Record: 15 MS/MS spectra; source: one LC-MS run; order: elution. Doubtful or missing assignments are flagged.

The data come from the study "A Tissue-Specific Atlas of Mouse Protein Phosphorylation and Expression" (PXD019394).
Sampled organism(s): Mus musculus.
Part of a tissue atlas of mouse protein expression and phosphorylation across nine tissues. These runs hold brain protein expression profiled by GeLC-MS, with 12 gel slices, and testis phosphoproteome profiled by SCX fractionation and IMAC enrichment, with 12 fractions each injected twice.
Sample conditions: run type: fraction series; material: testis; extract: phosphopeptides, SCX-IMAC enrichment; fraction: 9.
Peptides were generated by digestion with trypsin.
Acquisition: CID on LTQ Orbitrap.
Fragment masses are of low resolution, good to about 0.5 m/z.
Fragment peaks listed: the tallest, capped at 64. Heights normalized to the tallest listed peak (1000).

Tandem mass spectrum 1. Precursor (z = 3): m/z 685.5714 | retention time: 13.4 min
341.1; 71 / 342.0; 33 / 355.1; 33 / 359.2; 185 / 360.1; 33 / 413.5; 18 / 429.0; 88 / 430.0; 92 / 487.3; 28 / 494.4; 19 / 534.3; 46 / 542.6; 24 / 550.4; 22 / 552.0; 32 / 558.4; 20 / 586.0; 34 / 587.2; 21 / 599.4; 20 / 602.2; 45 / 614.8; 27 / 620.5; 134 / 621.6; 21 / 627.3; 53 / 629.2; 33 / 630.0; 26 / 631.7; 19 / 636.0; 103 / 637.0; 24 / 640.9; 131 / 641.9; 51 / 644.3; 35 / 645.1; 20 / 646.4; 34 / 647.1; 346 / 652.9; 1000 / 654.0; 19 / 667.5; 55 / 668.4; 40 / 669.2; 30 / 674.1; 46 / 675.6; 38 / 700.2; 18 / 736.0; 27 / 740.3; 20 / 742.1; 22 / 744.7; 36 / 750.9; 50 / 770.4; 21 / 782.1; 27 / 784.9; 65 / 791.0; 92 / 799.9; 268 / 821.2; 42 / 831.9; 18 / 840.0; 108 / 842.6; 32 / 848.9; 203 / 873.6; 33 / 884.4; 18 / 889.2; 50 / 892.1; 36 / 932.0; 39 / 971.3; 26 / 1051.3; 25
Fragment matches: y3 359.2, y3 13C 360.1, b4 429.0, b9++ 542.6, y5 602.2, b6-H3PO4 627.3, p-H3PO4+++ 652.9, b7-H3PO4 742.1, b14-H3PO4++ 799.9, b7 or b14-H2O++ 840.0, b14++ 848.9, y8 971.3
Candidate peptides: {"SGRQES(ph)DEDSDS(ph)DQPSR": "50%", "SGRQESDEDS(ph)DS(ph)DQPSR": "35%", "SGRQES(ph)DEDS(ph)DSDQPSR": "5%", "S(ph)GRQESDEDSDS(ph)DQPSR": "5%"}
Protein: RNA polymerase-associated protein CTR9 homolog (Ctr9, Q62018)

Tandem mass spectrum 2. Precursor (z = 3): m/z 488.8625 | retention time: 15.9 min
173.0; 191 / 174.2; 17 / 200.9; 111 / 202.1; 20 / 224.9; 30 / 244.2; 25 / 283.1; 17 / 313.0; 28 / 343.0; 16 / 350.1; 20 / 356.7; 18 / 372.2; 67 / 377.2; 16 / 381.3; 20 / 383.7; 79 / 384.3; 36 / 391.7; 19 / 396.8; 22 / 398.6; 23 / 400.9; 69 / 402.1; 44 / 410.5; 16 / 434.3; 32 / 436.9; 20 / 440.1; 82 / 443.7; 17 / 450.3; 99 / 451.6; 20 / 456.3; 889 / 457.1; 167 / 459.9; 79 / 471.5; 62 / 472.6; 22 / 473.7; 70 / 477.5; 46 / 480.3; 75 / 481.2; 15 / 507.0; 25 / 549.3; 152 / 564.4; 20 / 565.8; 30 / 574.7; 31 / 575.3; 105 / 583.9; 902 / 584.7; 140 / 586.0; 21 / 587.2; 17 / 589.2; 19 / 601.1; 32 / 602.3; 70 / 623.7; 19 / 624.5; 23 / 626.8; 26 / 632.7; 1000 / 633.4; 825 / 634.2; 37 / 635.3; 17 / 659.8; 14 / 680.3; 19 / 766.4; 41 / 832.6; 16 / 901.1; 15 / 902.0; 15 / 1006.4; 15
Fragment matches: a2 173.0, b2 200.9, y7++ 383.7, p-H3PO4+++ 456.3, y10++ 549.3, y11-H3PO4++ 583.9, b6-H3PO4 601.1, y11++ 632.7, y7 766.4
Candidate peptides: {"SLS(ph)DSESDDSKSK": "70%", "SLSDS(ph)ESDDSKSK": "25%"}
Protein: Chromobox protein homolog 3 (Cbx3, P23198)

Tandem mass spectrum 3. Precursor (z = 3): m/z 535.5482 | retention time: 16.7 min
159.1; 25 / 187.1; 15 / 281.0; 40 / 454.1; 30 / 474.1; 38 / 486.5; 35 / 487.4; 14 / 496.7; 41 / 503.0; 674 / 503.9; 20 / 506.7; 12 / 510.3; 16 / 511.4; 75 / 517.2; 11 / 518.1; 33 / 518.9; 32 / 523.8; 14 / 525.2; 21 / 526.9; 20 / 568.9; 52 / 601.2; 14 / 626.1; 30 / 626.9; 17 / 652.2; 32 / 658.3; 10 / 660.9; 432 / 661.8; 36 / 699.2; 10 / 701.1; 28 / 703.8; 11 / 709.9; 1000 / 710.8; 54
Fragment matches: a2 159.1, p-H3PO4+++ 503.0, y9++ 511.4, y10++ 568.9, y11++ 626.1, b12-H3PO4++ 652.2, y12-H3PO4++ 660.9, y12++ 709.9
Candidate peptides: {"SVS(ph)DDDSEETQKGK": "98%"}
PTMs: phosphorylation on S3
Formula: C59H98N17O33P
Bonds covered: 4 of 13
Protein: Synaptonemal complex protein 2 (Sycp2, Q9CUU3)

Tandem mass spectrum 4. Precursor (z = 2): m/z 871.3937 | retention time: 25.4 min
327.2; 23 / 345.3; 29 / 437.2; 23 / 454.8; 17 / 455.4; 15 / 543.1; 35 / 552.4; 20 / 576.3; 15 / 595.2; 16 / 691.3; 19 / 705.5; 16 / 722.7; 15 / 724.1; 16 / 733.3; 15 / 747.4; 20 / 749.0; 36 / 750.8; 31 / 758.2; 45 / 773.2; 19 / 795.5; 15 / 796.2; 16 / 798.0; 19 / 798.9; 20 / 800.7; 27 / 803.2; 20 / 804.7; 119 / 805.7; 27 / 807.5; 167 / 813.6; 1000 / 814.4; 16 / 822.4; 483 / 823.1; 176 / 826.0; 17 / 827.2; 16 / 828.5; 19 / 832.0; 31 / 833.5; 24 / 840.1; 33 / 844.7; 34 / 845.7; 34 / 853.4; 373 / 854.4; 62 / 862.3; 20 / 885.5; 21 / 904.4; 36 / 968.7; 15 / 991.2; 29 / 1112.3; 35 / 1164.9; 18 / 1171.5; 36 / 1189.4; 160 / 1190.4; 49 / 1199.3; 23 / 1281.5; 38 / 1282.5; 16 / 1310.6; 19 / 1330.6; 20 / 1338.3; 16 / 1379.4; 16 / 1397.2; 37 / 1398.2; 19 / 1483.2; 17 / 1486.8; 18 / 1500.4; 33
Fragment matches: y3 345.3, y5 543.1, b6-H3PO4 552.4, y14++ 750.8, y15-H3PO4++ 758.2, y15++ 807.5, p-H3PO4++ 822.4, b9-H3PO4 827.2, p-H2O++ 862.3, y8 904.4, y9 991.2, y11 1189.4, y11 13C 1190.4, b11 1199.3, y14 1500.4
Candidate peptides: {"KLGSS(ph)PTSSC(cam)NPTPTK": "85%", "KLGS(ph)SPTSSC(cam)NPTPTK": "15%"}
PTMs: phosphorylation on S5 and carbamidomethylation on C10
Formula: C68H117N20O29PS
Bonds covered: 7 of 15
Protein: Cytospin-B (Specc1, Q5SXY1)

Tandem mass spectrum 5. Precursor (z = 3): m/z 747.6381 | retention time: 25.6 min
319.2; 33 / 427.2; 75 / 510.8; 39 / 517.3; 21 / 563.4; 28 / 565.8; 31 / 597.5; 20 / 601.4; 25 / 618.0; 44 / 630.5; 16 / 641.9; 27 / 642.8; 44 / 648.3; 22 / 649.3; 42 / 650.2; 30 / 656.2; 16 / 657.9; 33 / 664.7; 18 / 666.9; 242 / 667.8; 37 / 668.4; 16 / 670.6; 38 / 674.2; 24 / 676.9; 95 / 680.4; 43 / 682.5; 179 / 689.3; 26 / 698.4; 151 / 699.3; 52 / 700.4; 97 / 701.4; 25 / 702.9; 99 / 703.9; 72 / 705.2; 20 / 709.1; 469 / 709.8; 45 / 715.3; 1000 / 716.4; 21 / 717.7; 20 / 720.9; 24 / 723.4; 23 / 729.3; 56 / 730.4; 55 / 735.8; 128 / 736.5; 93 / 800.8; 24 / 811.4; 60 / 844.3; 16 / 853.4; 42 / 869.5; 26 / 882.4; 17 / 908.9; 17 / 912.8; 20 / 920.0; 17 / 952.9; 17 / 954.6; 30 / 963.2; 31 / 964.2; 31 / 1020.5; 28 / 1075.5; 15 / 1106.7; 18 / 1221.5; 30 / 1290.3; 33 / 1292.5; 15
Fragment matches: y3 319.2, y8++ 427.2, y9++ 510.8, y12++ 666.9, y19-H3PO4+++ 676.9, y19+++ 709.1, p-H3PO4+++ 715.3, b8-H3PO4 811.4, y8 853.4, y15++ 869.5, y9 1020.5, b11 1221.5
Candidate peptides: {"DSLSTHTS(ph)PSQS(ph)PNSVHGSR": "80%", "DSLSTHT(ph)SPSQS(ph)PNSVHGSR": "10%"}
Protein: Rabenosyn-5 (Rbsn, Q80Y56)

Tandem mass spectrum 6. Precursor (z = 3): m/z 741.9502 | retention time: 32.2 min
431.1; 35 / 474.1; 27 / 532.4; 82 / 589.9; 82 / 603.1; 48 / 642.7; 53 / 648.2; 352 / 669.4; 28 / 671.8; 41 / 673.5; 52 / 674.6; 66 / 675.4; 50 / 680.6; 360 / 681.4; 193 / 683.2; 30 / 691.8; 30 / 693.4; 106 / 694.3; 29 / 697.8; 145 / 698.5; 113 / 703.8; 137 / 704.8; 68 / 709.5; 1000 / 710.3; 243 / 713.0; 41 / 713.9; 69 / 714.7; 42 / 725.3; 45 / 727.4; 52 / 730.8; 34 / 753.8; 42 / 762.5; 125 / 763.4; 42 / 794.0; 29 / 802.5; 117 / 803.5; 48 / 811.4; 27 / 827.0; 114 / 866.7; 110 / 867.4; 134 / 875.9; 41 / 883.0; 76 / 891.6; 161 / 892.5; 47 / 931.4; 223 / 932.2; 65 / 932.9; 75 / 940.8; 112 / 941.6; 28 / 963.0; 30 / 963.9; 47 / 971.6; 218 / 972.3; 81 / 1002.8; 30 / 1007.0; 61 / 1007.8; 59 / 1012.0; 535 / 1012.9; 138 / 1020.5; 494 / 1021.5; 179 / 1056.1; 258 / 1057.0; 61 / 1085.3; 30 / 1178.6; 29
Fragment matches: b4 474.1, y10++ or b9-H3PO4++ 532.4, y11++ 589.9, y17-H3PO4+++ 648.2, y17+++ 680.6, b12-H3PO4++ or y13-H3PO4++ 697.8, p-H3PO4+++ 709.5, b13-H3PO4++ or y14-H3PO4++ 762.5, b13-H2O++ or y14-H2O++ 802.5, y15-H3PO4++ 827.0, y15++ 875.9, y16-H3PO4++ 891.6, y16-H2O++ 931.4, b16++ 932.9, y16++ 940.8, y17-H3PO4++ 971.6, y18-H3PO4++ 1007.0, y17++ 1020.5, y18++ 1056.1, y11 1178.6
Candidate peptides: {"IAC(cam)EEEFS(ph)DSDEEGEGGRK": "95%", "IAC(cam)EEEFSDS(ph)DEEGEGGRK": "5%"}
PTMs: carbamidomethylation on C3 and phosphorylation on S8
Formula: C85H131N24O42PS
Bonds covered: 6 of 18
Protein: Histone deacetylase 1 (Hdac1, O09106)

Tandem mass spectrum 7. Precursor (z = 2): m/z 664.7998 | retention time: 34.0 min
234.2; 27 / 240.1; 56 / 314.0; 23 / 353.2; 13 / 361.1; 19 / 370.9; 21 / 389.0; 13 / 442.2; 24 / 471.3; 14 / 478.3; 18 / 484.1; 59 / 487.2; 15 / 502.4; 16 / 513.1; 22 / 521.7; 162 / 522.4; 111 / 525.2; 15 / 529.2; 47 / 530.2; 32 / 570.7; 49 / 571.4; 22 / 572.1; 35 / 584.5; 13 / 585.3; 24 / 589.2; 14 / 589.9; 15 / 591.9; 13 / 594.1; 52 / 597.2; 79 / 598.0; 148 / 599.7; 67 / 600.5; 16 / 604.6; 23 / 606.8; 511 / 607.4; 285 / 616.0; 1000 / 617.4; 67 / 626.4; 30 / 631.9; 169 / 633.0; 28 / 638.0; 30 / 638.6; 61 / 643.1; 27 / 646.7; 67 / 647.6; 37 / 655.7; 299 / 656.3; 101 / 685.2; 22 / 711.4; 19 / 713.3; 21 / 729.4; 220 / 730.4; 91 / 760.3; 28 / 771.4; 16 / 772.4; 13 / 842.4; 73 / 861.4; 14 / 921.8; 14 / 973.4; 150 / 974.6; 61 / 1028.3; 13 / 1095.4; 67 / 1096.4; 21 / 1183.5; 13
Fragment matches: y2 234.2, b4-H3PO4 389.0, y4 442.2, y10-H3PO4++ 521.7, y5 529.2, y10++ 570.7, a5 572.1, p-H3PO4++ 616.0, p-H2O++ 655.7, a6 685.2, b6 713.3, y7 729.4, y7 13C 730.4, y8 842.4, y9 973.4, y9 13C 974.6, b10 1095.4, b10 13C 1096.4
Candidate peptides: {"STS(ph)MLISSAHSK": "98%"}
PTMs: phosphorylation on S3
Formula: C51H90N15O22PS
Bonds covered: 8 of 11
Protein: DmX-like protein 1 (Dmxl1, Q6PNC0)

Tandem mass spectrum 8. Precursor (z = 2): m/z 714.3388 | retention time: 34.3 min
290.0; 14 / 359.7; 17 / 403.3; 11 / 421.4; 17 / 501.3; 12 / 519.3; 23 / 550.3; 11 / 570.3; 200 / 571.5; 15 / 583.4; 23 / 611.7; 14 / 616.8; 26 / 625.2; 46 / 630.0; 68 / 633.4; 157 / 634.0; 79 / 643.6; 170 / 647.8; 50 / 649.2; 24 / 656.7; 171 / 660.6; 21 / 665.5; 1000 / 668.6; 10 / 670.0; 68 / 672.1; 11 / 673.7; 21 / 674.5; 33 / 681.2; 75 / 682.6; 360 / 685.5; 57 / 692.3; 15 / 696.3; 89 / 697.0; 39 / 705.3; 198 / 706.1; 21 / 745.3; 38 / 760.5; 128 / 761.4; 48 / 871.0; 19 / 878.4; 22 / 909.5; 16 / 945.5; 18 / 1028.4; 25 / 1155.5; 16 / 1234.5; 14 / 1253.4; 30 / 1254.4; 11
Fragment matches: y2 290.0, b6-H3PO4 570.3, p-H3PO4++ 665.5, p-H2O++ 705.3, y6 760.5, y6 13C 761.4, b8 878.4, y8 1028.4, b11-H3PO4 1155.5, b11 1253.4, b11 13C 1254.4
Candidate peptides: {"VSGRTS(ph)PLM(ox)LDR": "98%"}
PTMs: phosphorylation on S6 and oxidation on M9
Formula: C55H99N18O22PS
Bonds covered: 5 of 11
Protein: Serine/arginine repetitive matrix protein 2 (Srrm2, Q8BTI8)

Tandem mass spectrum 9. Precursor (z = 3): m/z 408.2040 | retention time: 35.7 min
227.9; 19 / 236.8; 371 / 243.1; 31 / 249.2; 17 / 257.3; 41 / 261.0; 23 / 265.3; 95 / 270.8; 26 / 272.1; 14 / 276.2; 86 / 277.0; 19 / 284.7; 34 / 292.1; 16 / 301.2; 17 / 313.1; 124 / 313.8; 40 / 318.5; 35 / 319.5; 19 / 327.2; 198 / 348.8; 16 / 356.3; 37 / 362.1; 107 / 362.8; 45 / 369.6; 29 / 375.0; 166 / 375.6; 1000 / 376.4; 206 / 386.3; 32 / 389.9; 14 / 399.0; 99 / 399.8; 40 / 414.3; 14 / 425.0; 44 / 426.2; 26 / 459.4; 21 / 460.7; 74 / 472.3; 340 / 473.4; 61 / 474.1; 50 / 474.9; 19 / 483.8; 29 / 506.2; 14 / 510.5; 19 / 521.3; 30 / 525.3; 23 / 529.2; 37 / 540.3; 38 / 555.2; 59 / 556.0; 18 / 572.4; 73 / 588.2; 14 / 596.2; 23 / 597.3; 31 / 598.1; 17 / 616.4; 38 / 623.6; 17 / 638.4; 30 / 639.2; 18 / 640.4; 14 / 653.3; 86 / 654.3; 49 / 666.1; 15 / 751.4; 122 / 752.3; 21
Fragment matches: y4++ 236.8, y5++ 265.3, y2 276.2, y6-H2O++ or y6-NH3++ 313.1, b6-H3PO4++ 327.2, y7-H3PO4++ 356.3, y3 375.0, p-H3PO4+++ 375.6, b6++ 376.4, a3 386.3, y4 472.3, y4 13C 473.4, b6-H3PO4 653.3, b6 751.4, b6 13C 752.3
Candidate peptides: {"LYHS(ph)LGPVTR": "99%"}
PTMs: phosphorylation on S4
Formula: C52H84N15O17P
Bonds covered: 4 of 9
Protein: Ras-specific guanine nucleotide-releasing factor RalGPS2 (Ralgps2, Q9ERD6)

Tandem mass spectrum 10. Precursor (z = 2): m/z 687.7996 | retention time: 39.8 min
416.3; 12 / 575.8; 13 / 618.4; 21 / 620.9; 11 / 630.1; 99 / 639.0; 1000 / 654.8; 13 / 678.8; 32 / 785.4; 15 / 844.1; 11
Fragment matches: y3 416.3, y5 618.4, p-H3PO4++ 639.0, p-H2O++ 678.8
Candidate peptides: {"(pyro)-QLS(ph)YSDSDLKR": "30%", "(pyro)-QLSYS(ph)DSDLKR": "30%", "(pyro)-QLSY(ph)SDSDLKR": "20%"}
Protein: Protein tyrosine phosphatase domain-containing protein 1 (Ptpdc1, Q6NZK8)

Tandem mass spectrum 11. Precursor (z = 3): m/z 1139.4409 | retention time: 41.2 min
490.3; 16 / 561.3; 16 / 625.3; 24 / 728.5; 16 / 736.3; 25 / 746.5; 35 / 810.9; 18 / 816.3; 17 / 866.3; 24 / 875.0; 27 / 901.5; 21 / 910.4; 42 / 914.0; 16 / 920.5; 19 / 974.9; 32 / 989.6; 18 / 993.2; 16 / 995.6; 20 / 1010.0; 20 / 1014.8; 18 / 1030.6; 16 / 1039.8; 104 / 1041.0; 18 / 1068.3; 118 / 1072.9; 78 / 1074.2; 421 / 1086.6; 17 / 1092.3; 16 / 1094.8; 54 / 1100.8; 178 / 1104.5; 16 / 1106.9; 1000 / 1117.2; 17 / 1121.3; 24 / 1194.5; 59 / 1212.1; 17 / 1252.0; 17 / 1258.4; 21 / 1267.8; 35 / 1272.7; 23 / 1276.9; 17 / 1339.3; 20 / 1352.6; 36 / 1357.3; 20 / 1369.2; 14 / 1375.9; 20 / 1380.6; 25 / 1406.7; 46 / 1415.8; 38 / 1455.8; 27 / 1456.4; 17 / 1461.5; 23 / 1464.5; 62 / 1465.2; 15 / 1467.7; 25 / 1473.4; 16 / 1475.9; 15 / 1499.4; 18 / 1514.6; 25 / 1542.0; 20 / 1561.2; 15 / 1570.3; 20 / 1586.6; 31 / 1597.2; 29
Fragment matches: y12++ 625.3, y7 736.3, y14++ 746.5, y16++ 875.0, y17++ 910.4, y18++ 974.9, y19++ 1039.8, y29+++ 1072.9, p-H3PO4+++ 1106.9, b12 1339.3, y25++ 1380.6, b30-H3PO4++ 1586.6
Candidate peptides: {"AESSDS(ph)GAES(ph)EEEEAQEELKGAEQSGSDDKK": "45%", "AES(ph)SDSGAES(ph)EEEEAQEELKGAEQSGSDDKK": "25%", "AESS(ph)DSGAES(ph)EEEEAQEELKGAEQSGSDDKK": "20%"}
Protein: Acyl-CoA-binding domain-containing protein 5 (Acbd5, Q5XG73)

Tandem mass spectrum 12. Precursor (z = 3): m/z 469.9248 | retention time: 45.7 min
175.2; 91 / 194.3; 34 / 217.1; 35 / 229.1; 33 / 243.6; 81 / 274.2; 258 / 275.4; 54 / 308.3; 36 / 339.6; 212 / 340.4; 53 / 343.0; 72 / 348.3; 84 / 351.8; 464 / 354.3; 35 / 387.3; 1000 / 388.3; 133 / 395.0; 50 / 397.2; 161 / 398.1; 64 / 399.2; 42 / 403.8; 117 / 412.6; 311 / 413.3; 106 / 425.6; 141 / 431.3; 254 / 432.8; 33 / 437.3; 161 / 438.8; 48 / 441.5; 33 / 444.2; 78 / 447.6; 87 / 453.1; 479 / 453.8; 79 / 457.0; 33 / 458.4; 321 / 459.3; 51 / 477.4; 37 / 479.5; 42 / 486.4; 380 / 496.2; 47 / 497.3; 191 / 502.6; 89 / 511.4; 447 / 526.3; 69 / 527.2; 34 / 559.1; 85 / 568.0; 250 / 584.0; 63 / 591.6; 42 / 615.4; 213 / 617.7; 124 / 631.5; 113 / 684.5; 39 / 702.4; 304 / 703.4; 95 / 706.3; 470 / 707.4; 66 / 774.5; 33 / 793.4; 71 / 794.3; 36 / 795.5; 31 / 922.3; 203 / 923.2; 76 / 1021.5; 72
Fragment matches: y1 175.2, y3++ 194.3, y2 274.2, y5++ 308.3, b7-H3PO4++ 348.3, y6++ 351.8, y3 387.3, y3 13C 388.3, b7++ 397.2, b8-H3PO4++ 412.6, p-H3PO4+++ 437.3, y8++ 457.0, y4 486.4, b4 496.2, b9++ 511.4, b10-H2O++ 559.1, b10++ 568.0, y10++ 584.0, y11-H3PO4++ 591.6, y5 615.4, b11++ 617.7, y11-H2O++ 631.5, y6 702.4, y6 13C 703.4, b6 706.3, b6 13C 707.4, b7 793.4, b7 13C 794.3, b8 922.3, b8 13C 923.2, b9 1021.5
Candidate peptides: {"KLSS(ph)PLSEVIVR": "65%", "KLS(ph)SPLSEVIVR": "30%"}
Protein: DNA topoisomerase 2-binding protein 1 (Topbp1, Q6ZQF0)

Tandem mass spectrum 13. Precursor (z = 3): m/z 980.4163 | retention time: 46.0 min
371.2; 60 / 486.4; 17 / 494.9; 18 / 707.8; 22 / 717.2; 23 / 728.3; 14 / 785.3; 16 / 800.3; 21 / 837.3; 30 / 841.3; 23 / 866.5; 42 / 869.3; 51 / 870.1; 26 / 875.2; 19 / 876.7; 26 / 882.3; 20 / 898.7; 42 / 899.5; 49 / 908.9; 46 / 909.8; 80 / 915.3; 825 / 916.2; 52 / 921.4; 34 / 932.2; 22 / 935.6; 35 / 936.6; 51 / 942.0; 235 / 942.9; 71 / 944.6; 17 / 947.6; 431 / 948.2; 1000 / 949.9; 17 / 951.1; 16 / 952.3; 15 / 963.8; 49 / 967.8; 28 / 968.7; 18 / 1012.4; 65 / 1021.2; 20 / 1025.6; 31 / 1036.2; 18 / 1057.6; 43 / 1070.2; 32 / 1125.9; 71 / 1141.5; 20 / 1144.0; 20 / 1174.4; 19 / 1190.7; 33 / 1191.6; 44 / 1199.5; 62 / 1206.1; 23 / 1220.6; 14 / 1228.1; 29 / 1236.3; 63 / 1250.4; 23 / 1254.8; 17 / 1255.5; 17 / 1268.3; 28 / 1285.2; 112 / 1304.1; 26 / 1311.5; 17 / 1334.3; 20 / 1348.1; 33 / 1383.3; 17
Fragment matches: y3 371.2, y13++ 800.3, y23-H3PO4+++ 909.8, p-H3PO4+++ 947.6, y16++ 1012.4, b18-H3PO4++ 1057.6, y17++ 1070.2, y19-H3PO4++ 1141.5, y19++ 1190.7, b21-H3PO4++ 1236.3, b21++ 1285.2
Candidate peptides: {"NMAQDLQDKES(ph)S(ph)GEEEIFNKDVPR": "90%"}
PTMs: phosphorylation on S11 and phosphorylation on S12
Formula: C115H185N33O51P2S
Bonds covered: 5 of 23
Protein: Leucine rich repeat containing 37A (Lrrc37a, B1AWG4)

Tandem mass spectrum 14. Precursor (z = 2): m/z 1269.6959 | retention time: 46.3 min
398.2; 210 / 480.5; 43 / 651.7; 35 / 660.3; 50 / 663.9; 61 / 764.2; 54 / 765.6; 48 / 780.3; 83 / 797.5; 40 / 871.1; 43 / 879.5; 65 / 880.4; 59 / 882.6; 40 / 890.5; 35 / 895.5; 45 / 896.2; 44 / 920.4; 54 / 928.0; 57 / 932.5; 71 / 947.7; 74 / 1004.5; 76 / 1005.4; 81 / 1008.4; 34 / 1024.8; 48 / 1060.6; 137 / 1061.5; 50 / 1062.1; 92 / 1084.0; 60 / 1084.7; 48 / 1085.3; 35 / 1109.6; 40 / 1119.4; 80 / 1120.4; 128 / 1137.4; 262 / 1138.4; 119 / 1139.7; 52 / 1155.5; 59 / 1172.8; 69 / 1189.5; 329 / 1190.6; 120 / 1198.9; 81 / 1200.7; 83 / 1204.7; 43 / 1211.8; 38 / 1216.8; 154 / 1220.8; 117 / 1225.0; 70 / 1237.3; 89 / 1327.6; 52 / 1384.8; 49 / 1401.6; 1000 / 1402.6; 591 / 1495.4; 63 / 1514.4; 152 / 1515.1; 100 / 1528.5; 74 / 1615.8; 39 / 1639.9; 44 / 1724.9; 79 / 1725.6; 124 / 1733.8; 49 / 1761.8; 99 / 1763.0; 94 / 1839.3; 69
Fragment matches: y4 398.2, y8 764.2, y10 932.5, y11 1060.6, y11 13C 1061.5, b20-H2O++ 1062.1, a10 1109.6, b10-H2O 1119.4, b10-NH3 1120.4, b10 1137.4, b10 13C 1138.4, y12 1189.5, y12 13C 1190.6, b11-H2O 1216.8, y14 1401.6, y14 13C 1402.6, y17 1724.9
Candidate peptides: {"VLQTEENPLLPDEKPAPGLVPGPK": "90%"}
PTMs: none
Formula: C115H188N28O36
Bonds covered: 7 of 23

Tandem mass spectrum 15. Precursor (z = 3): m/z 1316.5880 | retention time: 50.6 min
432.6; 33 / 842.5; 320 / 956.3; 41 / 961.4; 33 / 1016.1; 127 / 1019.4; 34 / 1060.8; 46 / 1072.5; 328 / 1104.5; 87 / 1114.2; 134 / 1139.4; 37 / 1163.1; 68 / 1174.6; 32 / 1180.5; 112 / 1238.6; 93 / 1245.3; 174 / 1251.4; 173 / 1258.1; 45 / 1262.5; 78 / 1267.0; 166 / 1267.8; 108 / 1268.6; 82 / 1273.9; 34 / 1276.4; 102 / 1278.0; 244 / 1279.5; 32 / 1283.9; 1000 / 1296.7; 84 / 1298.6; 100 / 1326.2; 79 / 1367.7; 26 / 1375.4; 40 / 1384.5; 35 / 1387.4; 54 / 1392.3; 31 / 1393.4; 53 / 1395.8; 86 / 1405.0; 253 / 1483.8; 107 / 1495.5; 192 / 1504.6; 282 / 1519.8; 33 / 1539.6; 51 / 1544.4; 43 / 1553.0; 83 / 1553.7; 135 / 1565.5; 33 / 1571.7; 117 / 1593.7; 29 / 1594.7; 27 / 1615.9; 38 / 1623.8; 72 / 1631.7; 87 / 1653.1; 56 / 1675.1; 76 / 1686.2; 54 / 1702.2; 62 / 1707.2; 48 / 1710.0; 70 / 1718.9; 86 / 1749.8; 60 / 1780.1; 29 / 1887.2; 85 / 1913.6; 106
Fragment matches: y7 842.5, b18-H3PO4++ 1114.2, b18++ 1163.1, y20-H3PO4++ 1174.6, y10 1180.5, p-H3PO4+++ 1283.9, y12 1395.8, b25-H3PO4++ or y25-H2O++ 1504.6, b25++ or b26-H3PO4++ 1553.7, y14 1623.8, b13 1631.7, b28-H3PO4++ 1653.1, b28++ 1702.2, b29-H3PO4++ 1710.0, b29-H2O++ 1749.8, b31++ 1887.2
Candidate peptides: {"LKEIFQYTHQTLES(ph)DS(ph)EDEVQSPQIPAELPC(cam)R": "35%", "LKEIFQYT(ph)HQTLESDS(ph)EDEVQSPQIPAELPC(cam)R": "5%", "LKEIFQYT(ph)HQTLES(ph)DSEDEVQSPQIPAELPC(cam)R": "5%", "LKEIFQYTHQT(ph)LESDS(ph)EDEVQSPQIPAELPC(cam)R": "5%"}